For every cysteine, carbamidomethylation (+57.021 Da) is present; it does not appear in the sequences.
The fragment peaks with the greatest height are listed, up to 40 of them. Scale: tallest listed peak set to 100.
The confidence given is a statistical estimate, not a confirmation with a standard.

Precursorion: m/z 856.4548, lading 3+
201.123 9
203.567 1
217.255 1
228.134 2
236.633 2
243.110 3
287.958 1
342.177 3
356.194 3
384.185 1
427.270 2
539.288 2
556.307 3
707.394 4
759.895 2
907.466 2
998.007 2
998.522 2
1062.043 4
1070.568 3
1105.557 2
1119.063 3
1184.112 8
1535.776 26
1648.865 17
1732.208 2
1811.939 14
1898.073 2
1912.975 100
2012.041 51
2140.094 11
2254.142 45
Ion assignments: 707.394 (y5), 1535.776 (y13), 1648.865 (y14), 1811.939 (y15), 1912.975 (y16), 2012.041 (y17), 2140.094 (y18), 2254.142 (y19), 1184.112 (y20++), 201.123 (b2), 556.307 (b5), 998.007 (y17-NH3++), 1062.043 (y18-NH3++), 1119.063 (y19-NH3++), 228.134 (internal IN), 243.110 (internal NQ), 342.177 (internal NQV), 356.194 (internal INQ)
Best hit: TVINQVTYLPISSEVTDVNRYR
Confidence in the match: very likely, 90%
Chemical formula: C113H183N31O37 | Calculated mass: 2566.3391 Da | Intensity explained: 92% | Cleavages seen: 9 of 21 | Neutral mass: 2566.343 Da | Order taken from the database: T1-V2, P10-D17, V18-R22

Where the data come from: The sample was prepared from Salmonella enterica subsp. enterica serovar Typhimurium str. 14028S. Experimental condition: strain: 14028s (NCTC 12023); genotype: wild type; material: whole cell lysate; treatment: growth temperature 20 °C; medium: LB medium. Digested with trypsin. Mass spectrometer used: Q Exactive.